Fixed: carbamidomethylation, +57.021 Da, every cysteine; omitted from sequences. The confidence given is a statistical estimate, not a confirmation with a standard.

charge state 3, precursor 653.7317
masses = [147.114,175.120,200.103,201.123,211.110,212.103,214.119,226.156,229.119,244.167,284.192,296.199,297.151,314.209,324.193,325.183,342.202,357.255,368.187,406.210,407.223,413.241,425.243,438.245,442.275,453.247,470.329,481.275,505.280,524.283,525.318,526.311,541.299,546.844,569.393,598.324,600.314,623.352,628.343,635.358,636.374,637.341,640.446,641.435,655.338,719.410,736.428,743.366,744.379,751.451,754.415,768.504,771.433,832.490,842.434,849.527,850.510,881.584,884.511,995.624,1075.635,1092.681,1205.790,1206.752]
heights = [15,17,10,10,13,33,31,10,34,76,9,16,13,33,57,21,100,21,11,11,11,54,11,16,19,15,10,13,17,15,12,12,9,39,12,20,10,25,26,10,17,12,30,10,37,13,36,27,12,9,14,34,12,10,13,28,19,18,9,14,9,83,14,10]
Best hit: (fo)-VTIAQGGVLPNIQAVLLPK [strong, 90%]
PTMs: formylation on the N-terminus; Molecular formula: C90H155N23O25; Error: +8.6 ppm; Explained intensity: 64%; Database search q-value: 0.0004; Order taken from the database: V1-T2
Identified fragments: 147.11: y(1) | 244.17: y(2) | 357.26: y(3) | 470.33: y(4) | 569.39: y(5) | 640.45: y(6) | 768.50: y(7) | 881.58: y(8) | 995.62: y(9) | 1092.68: y(10) | 546.84: y(10)²⁺ | 229.12: b(2) | 342.20: b(3) | 413.24: b(4) | 541.30: b(5) | 598.32: b(6) | 655.34: b(7) | 754.42: b(8) | 226.16: y(2)-H2O | 1075.64: y(10)-NH3 | 211.11: b(2)-H2O | 324.19: b(3)-H2O | 637.34: b(7)-H2O | 201.12: a(2) | 314.21: a(3) | 200.10: internal AQ | 212.10: internal PN | 214.12: internal GGV | 453.25: internal PNIQ | 524.28: internal PNIQA | 623.35: internal PNIQAV

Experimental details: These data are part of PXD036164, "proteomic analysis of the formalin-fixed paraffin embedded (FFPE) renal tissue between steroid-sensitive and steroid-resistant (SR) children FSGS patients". Sample origin: Homo sapiens. Proteins were cut into peptides with trypsin. Instrument: Q Exactive HF (fragmentation by HCD).